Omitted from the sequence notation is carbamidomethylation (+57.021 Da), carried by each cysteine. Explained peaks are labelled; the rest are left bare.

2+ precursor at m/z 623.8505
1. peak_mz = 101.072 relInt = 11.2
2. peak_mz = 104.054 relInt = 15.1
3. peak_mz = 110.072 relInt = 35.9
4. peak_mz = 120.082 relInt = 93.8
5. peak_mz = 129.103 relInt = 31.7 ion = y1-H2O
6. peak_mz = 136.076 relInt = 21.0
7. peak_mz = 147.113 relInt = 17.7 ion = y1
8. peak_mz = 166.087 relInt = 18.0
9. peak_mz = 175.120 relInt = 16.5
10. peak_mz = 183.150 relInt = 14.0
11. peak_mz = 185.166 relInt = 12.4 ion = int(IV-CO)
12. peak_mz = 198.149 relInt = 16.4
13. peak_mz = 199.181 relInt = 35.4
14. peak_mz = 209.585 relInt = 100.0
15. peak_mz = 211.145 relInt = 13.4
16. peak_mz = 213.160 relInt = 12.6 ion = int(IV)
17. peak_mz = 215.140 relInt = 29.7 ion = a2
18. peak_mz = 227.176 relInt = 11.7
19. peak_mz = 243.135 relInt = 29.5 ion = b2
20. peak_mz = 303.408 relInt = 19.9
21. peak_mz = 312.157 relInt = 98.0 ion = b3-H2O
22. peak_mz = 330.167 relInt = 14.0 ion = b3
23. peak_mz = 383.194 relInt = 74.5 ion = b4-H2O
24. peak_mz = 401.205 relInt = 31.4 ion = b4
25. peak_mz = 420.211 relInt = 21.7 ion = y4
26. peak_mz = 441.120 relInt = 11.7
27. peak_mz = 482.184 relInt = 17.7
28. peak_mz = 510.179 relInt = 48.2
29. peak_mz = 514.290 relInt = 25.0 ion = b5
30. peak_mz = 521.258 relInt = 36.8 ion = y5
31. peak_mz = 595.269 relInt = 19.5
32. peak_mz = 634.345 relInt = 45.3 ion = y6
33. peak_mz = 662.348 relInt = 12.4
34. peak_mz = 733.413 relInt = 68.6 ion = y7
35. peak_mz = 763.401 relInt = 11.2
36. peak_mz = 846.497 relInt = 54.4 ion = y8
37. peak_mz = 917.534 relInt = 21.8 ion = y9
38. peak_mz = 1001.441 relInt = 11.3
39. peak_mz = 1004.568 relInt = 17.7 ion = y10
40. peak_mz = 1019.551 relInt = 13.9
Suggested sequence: [+27.9949]-TISAIVLTGSEK - 0.85; or something unlisted - 0.15
Matched intensity: 53%
Bond coverage: 8 of 11
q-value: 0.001
Protein match: Probable enoyl-CoA hydratase, mitochondrial (Echs1, Q7JR58)
Position in protein: 86-97
Neutral mass: 1245.686 Da
Stretches of unproven order: T1-I2, G9-E11

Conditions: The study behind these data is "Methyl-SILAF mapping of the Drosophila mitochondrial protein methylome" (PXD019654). Sample origin: Drosophila melanogaster. For digestion, trypsin was used. Dissociation method: HCD.